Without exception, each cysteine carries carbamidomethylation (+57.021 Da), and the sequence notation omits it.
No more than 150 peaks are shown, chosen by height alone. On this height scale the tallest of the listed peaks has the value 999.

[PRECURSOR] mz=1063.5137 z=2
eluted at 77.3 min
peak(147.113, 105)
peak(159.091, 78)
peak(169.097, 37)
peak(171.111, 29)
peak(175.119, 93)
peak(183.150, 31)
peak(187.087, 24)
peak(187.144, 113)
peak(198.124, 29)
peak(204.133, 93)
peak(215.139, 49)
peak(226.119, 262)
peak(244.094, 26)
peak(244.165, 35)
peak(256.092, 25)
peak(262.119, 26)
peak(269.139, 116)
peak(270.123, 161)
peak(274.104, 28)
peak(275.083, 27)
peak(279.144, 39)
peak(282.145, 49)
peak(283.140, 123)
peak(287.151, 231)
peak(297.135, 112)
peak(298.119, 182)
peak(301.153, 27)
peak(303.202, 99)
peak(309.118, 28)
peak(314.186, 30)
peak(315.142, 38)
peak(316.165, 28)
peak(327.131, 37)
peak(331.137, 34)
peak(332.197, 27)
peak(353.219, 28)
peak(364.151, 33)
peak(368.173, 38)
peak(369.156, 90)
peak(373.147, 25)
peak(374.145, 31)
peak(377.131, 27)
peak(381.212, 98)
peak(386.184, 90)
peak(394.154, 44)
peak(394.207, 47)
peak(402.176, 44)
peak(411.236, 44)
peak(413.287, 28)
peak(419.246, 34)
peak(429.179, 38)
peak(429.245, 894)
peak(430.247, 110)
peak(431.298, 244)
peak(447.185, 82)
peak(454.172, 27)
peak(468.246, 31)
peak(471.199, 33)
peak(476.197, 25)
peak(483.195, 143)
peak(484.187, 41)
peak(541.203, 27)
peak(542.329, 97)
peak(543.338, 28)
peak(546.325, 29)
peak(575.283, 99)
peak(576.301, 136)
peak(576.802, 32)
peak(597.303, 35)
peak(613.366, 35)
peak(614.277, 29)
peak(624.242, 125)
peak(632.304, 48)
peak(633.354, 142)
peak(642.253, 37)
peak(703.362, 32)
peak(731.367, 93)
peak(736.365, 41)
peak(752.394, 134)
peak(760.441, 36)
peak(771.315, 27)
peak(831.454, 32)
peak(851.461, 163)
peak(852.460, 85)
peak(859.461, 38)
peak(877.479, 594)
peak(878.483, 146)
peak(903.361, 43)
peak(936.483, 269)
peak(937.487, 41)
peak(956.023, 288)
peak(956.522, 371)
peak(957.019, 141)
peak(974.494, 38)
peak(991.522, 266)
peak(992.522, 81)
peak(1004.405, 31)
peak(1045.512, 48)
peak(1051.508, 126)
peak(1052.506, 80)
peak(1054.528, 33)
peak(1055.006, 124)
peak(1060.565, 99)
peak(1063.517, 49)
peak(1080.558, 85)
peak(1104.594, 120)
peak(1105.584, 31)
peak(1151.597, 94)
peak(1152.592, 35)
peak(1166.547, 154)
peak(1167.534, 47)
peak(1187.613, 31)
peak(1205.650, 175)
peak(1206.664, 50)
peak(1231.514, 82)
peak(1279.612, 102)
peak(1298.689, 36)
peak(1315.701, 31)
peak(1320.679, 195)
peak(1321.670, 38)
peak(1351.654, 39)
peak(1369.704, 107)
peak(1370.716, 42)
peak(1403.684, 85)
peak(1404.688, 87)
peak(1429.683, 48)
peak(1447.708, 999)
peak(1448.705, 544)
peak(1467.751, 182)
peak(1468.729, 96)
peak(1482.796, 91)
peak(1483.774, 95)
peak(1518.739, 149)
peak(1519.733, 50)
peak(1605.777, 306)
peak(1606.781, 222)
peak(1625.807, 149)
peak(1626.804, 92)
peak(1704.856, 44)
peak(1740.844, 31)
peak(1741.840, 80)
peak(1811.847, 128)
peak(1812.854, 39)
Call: QWADGTFDTLNPFSDKGVK [99%]
Modifications: none
Monoisotopic mass: 2125.0116 Da
Share of listed intensity explained: 33%
Bond coverage: 14 of 18
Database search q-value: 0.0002
Order not shown by the fragments: Q1-W2, G5-T6, P12-F13, G17-V18
Peak labels: 147.113 y1+; 159.091 imm(W); 244.094 int. ADG; 256.092 int. DGT-H2O; 274.104 int. DGT; 287.151 a2+; 297.135 b2-H2O+; 298.119 b2-NH3+; 301.153 int. DKG; 303.202 y3+; 315.142 b2+; 364.151 int. TFD; 368.173 b3-H2O+; 369.156 b3-NH3+; 373.147 int. WAD; 386.184 b3+; 413.287 y4-H2O+; 431.298 y4+; 447.185 int. PFSD; 483.195 b4-H2O+; 484.187 b4-NH3+; 541.203 b5-NH3+; 546.325 y5+; 575.283 int. PFSDK; 632.304 int. PFSDKG; 633.354 y6+; 642.253 b6-NH3+; 859.461 y8-H2O+; 877.479 y8+; 878.483 y8+ iso1; 903.361 b8-H2O+; 974.494 y9-NH3+; 991.522 y9+; 992.522 y9+ iso1; 1004.405 b9-H2O+; 1055.006 p-NH3++; 1063.517 p++; 1104.594 y10+; 1205.650 y11+; 1231.514 b11-H2O+; 1320.679 y12+; 1467.751 y13+; 1625.807 y15+; 1626.804 y15+ iso1; 1740.844 y16+; 1811.847 y17+; 1812.854 y17+ iso1

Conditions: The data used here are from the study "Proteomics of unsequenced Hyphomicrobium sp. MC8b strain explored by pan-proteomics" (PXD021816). Source organism: Hyphomicrobium sp. MC8b. Digestion of the proteins employed trypsin. Spectra from Q Exactive HF.